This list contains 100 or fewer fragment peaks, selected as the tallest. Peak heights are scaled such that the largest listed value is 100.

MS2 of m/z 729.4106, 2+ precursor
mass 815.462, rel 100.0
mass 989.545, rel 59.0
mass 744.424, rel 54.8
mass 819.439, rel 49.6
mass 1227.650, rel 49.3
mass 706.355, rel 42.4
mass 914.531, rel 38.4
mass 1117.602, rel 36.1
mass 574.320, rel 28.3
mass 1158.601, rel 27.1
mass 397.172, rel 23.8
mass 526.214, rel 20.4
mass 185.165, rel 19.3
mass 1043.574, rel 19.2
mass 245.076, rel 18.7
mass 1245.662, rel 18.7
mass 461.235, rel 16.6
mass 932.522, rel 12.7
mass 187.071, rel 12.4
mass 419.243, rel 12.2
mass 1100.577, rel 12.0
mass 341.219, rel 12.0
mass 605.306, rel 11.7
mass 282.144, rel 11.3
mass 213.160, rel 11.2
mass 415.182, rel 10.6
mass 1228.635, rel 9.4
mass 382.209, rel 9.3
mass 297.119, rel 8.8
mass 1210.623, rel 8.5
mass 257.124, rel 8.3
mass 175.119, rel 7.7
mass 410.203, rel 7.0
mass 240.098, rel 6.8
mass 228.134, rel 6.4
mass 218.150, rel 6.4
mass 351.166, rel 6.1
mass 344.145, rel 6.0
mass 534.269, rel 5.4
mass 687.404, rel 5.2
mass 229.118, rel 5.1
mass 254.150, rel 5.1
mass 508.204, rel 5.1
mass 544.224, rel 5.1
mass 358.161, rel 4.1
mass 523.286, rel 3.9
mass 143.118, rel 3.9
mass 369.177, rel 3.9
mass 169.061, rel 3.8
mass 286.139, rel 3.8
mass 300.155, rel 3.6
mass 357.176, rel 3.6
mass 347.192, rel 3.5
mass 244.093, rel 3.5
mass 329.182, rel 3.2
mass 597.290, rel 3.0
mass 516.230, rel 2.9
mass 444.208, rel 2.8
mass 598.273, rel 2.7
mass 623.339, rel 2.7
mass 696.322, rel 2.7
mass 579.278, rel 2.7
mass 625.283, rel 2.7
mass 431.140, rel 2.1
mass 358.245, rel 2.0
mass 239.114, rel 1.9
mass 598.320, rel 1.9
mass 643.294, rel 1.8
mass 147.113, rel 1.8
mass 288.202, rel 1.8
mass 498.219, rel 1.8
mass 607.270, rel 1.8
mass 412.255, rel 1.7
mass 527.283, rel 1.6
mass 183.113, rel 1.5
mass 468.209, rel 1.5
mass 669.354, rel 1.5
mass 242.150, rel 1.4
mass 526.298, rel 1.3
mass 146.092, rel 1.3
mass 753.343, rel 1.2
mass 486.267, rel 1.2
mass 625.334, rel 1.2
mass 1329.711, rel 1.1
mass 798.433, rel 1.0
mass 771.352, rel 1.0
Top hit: LVQQGLLTADMLR (99%)
Modifications: none
Formula: C63H112N18O19S
Theoretical neutral mass: 1456.8072 Da
Precursor error: -0.4 ppm
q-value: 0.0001
Protein match: ATP-dependent RNA helicase SUPV3L1, mitochondrial (Supv3l1, Q80YD1)
Protein positions: 737-749
Neutral mass: 1456.807 Da
Stretches of unproven order: L1-V2
Fragment matches: y(1) = 175.119, a(2) = 185.165, internal AD = 187.071, b(2) = 213.160, internal VQ = 228.134, internal QQ = 257.124, y(2) = 288.202, b(3) = 341.219, internal QGLL = 412.255, y(3) = 419.243, y(9)-18^2+ = 486.267, b(5) = 526.298, y(4) = 534.269, y(5) = 605.306, y(11)^2+ = 623.339, y(6) = 706.355, y(7) = 819.439, y(8) = 932.522, y(9) = 989.545, y(10)-17 = 1100.577, y(10) = 1117.602, y(11)-18 = 1227.650, y(11)-17 = 1228.635, y(11) = 1245.662

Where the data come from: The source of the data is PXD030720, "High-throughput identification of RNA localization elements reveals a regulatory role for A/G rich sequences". The sample comes from Mus musculus. Experimental condition: material: RNA pull-down eluate from differentiated neuronal cell lysate; extract: desthiobiotinylated RNA affinity purification. Digested with trypsin. Acquisition instrument: Q Exactive HF. Peaks come from MaxQuant's processed lists, in which most multiply charged fragments are given as 1+.